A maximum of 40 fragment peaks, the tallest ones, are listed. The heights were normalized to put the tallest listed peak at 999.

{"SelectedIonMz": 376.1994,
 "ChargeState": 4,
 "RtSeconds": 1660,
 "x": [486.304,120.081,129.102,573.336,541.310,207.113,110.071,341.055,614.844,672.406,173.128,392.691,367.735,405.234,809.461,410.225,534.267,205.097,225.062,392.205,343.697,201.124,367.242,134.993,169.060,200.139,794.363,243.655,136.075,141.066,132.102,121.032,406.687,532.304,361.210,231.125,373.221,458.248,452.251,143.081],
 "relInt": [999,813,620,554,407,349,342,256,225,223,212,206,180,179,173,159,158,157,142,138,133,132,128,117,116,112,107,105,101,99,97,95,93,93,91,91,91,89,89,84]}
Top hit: EGSFGSKHVSPRTL (prob. 99%)
Chemical formula: C65H104N20O21 | Error: +0.0 ppm | Bonds covered: 8 of 13 | Stretches of unproven order: G2-S3, G5-K7, P11-T13
What each peak is: 132.102 -> y1, 486.304 -> y4, 243.655 -> y4^2, 573.336 -> y5, 672.406 -> y6, 809.461 -> y7, 405.234 -> y7^2, 541.310 -> y10^2, 361.210 -> y10^3, 614.844 -> y11^2, 458.248 -> y13^3, 532.304 -> y10-18^2, 169.060 -> b2-18, 406.687 -> b8-18^2, 205.097 -> int FG, 110.071 -> immonium H, 120.081 -> immonium F

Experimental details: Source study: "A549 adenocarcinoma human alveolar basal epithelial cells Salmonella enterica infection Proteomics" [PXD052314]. Species in the dataset: Escherichia coli and Homo sapiens. Enzyme: none (no digestion step). Instrument: Orbitrap Exploris 480, HCD.